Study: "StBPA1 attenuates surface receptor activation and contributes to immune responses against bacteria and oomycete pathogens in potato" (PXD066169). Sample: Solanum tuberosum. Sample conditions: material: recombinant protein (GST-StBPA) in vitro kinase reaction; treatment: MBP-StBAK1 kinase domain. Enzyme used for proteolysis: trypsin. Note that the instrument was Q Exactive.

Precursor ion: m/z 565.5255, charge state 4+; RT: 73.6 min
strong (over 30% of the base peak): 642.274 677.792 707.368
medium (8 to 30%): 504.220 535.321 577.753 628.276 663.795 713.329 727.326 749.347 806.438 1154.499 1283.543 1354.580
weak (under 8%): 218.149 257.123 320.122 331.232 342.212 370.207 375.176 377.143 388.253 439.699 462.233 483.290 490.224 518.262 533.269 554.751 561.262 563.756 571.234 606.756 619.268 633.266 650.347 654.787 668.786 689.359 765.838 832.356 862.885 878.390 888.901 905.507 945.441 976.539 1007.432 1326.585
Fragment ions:
y2 +AK: 218.149
y3 +L: 331.232
y4 +G: 388.253
y5 +F: 535.321
y6 +D: 650.347
y7 +G: 707.368
y8 +V: 806.438
y9 +V: 905.507
y10 +A: 976.539
y15++: 832.356
y16++ +L: 888.901
y17++ +L: 945.441
b3 +AAN: 257.123
b4 +I: 370.207
b5 +L: 483.290
b7 +LD[+37.9469]: 749.347
b8 +E: 878.390
b9 +E: 1007.432
b10 +F: 1154.499
b11 +E: 1283.543
b12 +A: 1354.580
y7-H2O: 689.359
a4: 342.212
a12: 1326.585
precursor-NH3++++: 561.262
int. GDF: 320.122
int. GDFG: 377.143
Ranked matches: {"AANILLDEEFEAVVGDFGLAK plus a calcium ion in place of two protons (+37.947 Da), site not determined": "90%"}
Neutral mass: 2258.073 Da